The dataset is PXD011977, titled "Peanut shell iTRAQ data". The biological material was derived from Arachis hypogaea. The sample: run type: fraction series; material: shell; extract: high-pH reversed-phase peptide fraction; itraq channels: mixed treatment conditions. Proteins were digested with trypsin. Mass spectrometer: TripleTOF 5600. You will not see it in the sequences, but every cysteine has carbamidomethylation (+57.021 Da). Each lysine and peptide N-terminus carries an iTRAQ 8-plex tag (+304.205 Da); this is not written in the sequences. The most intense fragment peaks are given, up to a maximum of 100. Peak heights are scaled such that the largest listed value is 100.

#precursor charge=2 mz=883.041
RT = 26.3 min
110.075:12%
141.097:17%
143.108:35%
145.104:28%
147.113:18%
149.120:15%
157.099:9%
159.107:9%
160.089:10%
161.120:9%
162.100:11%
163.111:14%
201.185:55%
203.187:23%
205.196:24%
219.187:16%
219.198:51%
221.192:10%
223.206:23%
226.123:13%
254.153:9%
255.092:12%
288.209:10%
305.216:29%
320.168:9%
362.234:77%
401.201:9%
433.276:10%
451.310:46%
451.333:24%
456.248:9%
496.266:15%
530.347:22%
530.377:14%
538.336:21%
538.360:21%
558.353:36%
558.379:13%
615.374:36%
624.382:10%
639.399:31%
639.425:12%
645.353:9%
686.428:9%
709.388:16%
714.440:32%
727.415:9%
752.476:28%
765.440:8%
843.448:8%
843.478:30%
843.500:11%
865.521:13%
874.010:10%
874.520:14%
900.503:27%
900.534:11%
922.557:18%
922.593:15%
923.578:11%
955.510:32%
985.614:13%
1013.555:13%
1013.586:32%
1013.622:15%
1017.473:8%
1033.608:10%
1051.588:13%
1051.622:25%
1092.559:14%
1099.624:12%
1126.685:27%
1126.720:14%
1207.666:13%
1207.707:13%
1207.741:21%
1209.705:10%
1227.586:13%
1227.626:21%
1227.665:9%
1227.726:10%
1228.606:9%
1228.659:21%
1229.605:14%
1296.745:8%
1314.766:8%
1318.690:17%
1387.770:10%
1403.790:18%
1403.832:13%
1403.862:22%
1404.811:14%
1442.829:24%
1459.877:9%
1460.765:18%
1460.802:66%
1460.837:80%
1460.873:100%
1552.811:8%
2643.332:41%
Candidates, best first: {"GPVGVEGLLTSK": "99%"}
Formula: C65[13C]14H137N19[15N]2O23; Calculated monoisotopic mass: 1764.0607 Da; Cleavages seen: 10 of 11; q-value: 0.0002; Precursor neutral mass: 1764.067 Da
Interpreted peaks:
m/z 451.310: y1
m/z 538.360: y2
m/z 639.399: y3
m/z 752.476: y4
m/z 922.593: y6
m/z 1051.622: y7
m/z 1207.707: y9
m/z 1403.832: y11
m/z 362.234: b1
m/z 558.353: b3
m/z 615.374: b4
m/z 714.440: b5
m/z 843.478: b6
m/z 900.503: b7
m/z 1013.586: b8
m/z 1126.685: b9
m/z 1227.726: b10
m/z 1314.766: b11
m/z 1033.608: y7-H2O
m/z 1209.705: b10-H2O
m/z 1296.745: b11-H2O
m/z 530.347: a3
m/z 874.010: parent-H2O++
m/z 874.520: parent-NH3++